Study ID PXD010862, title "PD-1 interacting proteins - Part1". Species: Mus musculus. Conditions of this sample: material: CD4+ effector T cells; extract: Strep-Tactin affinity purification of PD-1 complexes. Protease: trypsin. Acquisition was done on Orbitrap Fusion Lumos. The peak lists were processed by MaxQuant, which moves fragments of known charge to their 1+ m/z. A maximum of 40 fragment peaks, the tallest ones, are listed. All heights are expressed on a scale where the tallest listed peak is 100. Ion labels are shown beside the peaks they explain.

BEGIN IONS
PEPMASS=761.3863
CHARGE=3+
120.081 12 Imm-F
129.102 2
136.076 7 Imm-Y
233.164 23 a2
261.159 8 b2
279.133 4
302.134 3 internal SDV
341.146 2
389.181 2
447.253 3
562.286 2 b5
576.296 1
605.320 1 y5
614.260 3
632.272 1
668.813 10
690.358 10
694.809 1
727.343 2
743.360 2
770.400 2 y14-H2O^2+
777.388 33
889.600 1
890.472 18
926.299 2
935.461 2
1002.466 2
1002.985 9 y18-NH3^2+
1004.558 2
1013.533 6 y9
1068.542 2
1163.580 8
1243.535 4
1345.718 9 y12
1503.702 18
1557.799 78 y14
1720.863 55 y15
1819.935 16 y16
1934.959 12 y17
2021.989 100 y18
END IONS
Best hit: FLSDVYPDGFKGHTLTLSER
ID confidence: very likely, 90%
Mods: none
Chemical formula: C104H156N26O32
Explained intensity: 72%
Bond coverage: 8 of 19
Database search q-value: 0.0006
Protein match: Propionyl-CoA carboxylase alpha chain, mitochondrial (Pcca, Q91ZA3)
Species: Mus musculus
Measured neutral mass: 2281.137 Da
Stretches of unproven order: F1-L2, P7-D8, G9-K11, G12-L15, T16-R20